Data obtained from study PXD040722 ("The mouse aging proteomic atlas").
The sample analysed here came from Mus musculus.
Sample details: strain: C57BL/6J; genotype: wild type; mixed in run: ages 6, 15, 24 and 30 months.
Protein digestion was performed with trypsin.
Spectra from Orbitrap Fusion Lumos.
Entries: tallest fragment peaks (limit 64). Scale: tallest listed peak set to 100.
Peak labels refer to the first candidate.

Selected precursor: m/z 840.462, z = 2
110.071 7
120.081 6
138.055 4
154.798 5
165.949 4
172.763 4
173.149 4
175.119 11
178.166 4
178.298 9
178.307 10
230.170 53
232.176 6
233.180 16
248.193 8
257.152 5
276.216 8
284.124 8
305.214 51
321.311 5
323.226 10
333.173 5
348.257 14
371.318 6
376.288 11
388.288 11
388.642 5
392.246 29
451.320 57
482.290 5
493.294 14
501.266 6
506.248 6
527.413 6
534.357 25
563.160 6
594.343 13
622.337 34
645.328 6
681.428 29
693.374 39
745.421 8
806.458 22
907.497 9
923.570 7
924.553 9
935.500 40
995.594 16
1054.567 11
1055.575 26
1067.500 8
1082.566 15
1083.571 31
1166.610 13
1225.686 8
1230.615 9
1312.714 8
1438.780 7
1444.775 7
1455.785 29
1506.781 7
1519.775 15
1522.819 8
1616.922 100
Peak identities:
ion	m/z
y1 +K(tmtpro)	451.32
y3 +FM(ox)	745.42
b1 +(tmtpro)-S	392.25
b2 +T	493.29
b3 +E	622.34
b4 +A	693.37
b5 +L	806.46
b6 +E	935.50
b7 +F	1082.57
y2-CH4SO	534.36
y3-CH4SO	681.43
a3	594.34
a7	1054.57
Imm-F	120.08
cleaved tag	305.21
Top hit: (tmtpro)-STEALEFM(ox)K(tmtpro), 0.99
PTMs: a TMTpro tag on the N-terminus, oxidation on M8 and a TMTpro tag on K9
Elemental formula: C62[13C]14H124N12[15N]4O23S
Monoisotopic mass: 1678.9097 Da
Share of listed intensity explained: 40%
Backbone bonds with an ion: 8 of 8
Protein: BSD domain-containing protein 1 (Bsdc1, Q80Y55)
Taxon: Mus musculus
Stretches of unproven order: none